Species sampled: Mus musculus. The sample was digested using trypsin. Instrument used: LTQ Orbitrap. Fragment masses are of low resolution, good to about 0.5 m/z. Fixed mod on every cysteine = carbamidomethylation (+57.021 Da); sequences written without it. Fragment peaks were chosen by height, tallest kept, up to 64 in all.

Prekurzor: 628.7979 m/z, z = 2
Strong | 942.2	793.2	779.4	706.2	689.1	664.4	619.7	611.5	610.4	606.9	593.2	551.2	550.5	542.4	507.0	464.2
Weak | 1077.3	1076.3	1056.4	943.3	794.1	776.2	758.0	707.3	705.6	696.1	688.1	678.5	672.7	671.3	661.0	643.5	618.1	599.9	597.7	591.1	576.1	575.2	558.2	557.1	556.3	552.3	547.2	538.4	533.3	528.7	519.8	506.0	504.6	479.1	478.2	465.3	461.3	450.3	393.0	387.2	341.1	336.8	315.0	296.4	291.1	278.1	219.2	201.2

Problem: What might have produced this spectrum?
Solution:
1) AENYDISPADR[Label:13C(6)], 0.99

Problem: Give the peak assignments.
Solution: y_2-H2O 278.1 | y_4 464.2 | y_4 iso1 465.3 | b_4 478.2 | b_4 iso1 479.1 | y_5-H2O 533.3 | y_5 551.2 | y_5 iso1 552.3 | b_5-H2O 575.2 | b_5-NH3 576.1 | b_5 593.2 | precursor-H2O 2+ 619.7 | y_6 664.4 | b_6-NH3 689.1 | b_6 706.2 | b_6 iso1 707.3 | b_7-NH3 776.2 | y_7 779.4 | b_7 793.2 | b_7 iso1 794.1 | y_9 1056.4 | b_10 1076.3 | b_10 iso1 1077.3

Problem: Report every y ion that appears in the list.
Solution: y4, y5, y6, y7 and y9.

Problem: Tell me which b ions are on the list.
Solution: b4, b5, b6, b7 and b10.

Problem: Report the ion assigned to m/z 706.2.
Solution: That peak, m/z 706.2, is b_6: the first 6 residues (AENYDI), charge 1+.

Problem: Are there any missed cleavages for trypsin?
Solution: None were missed.